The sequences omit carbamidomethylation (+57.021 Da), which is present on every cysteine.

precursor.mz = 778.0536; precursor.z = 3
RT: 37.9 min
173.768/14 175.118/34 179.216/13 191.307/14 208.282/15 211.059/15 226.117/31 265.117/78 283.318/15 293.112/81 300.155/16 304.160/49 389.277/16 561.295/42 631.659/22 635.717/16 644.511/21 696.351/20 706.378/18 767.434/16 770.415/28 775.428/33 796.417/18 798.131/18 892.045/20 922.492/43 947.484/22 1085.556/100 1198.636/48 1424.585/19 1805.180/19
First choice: YEFPQQNNLIYFTIKEER
Estimated probability: 0.99
Competing matches: none
Calculated monoisotopic mass: 2331.1535 Da | Error: -6.2 ppm | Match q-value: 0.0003 | Protein match: Candidate alpha-glucosidase Glycoside hydrolase family 97 (Fjoh_4429, A5FBI0) | Protein's organism: Flavobacterium johnsoniae | Order taken from the database: Y1-E2, P4-L9, T13-I14, K15-E16
Fragment matches: 175.118: y1 | 226.117: internal-PQ | 265.117: a2 | 293.112: b2 | 304.160: y2 | 561.295: y4 | 631.659: y15+++ | 775.428: y6 | 922.492: y7 | 1085.556: y8 | 1198.636: y9

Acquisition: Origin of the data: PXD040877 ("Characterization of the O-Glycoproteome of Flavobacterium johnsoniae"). Sample species: Flavobacterium johnsoniae UW101. Conditions of this sample: strain: UW101; material: soluble fraction; extract: SDS-PAGE gel bands, trypsin digest. enzyme=trypsin. Which instrument? Orbitrap Fusion Lumos.